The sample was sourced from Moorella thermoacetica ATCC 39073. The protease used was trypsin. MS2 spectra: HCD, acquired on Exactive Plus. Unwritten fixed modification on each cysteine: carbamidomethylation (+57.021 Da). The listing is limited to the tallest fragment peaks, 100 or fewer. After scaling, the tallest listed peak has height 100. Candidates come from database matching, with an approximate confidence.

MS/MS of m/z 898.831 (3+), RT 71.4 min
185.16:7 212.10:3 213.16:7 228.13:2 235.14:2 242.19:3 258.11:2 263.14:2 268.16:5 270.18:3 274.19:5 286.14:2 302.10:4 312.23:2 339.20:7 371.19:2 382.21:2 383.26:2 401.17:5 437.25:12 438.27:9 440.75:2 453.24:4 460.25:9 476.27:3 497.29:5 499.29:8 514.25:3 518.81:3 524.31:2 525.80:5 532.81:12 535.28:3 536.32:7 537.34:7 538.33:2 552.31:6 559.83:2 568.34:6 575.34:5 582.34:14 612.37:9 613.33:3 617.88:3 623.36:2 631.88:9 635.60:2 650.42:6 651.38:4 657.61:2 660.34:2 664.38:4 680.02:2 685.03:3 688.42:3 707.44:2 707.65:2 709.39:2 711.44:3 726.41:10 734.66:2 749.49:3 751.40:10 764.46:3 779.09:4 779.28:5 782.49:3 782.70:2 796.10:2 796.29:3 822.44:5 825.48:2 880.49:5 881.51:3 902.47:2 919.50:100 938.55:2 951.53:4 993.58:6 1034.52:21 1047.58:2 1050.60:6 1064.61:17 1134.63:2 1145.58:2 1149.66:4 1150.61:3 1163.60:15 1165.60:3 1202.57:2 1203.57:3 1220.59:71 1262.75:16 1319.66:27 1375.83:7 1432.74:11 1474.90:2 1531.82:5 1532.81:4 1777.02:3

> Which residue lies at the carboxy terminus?
The residue is arginine (R).

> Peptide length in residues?
26 amino acid residues.

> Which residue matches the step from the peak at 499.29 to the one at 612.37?
The difference is 113.08, which corresponds to leucine or isoleucine (L/I), residue mass 113.08.

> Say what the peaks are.
y8 at 919.50, y11 at 1220.59, y12 at 1319.66, y9 at 1034.52, b11 at 1064.61, b13 at 1262.75, b12++ at 582.34, b11++ at 532.81, y3 at 437.25, y13 at 1432.74, b7 at 726.41, y6 at 751.40, y8++ at 460.25, b13++ at 631.88, b6 at 612.37, PGLAV internal at 438.27, b5 at 499.29, VL internal at 213.16, PGLAVV internal at 537.34, y4 at 536.32, VL-CO internal at 185.16, b14 at 1375.83, PGLA internal at 339.20, b10 at 993.58, y7 at 822.44, VGED internal at 401.17, y2 at 274.19, b9 at 880.49, y14 at 1531.82, b10++ at 497.29, PGL internal at 268.16, y5 at 664.38, GED internal at 302.10, b2 at 242.19, y11-NH3 at 1203.57, AVV internal at 270.18, NP internal at 212.10, b14++ at 688.42, b13-NH3++ at 623.36, b15 at 1474.90, y11-H2O at 1202.57, GINP internal at 382.21, VY internal at 263.14, LAVV internal at 383.26, VY-CO internal at 235.14, y8-NH3 at 902.47, VGE internal at 286.14, IN internal at 228.13, AEG internal at 258.11, VVL internal at 312.23, b9++ at 440.75, b11-NH3 at 1047.58, AEGI internal at 371.19, y12++ at 660.34

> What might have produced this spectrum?
1) LKAEGINPGLAVVLVGEDPASQVYVR (prob. 99%)

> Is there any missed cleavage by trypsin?
The number of missed sites is 1: after K2.

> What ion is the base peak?
The ion y8 gives the peak at m/z 919.50; it corresponds to the last 8 residues (PASQVYVR), charge 1+.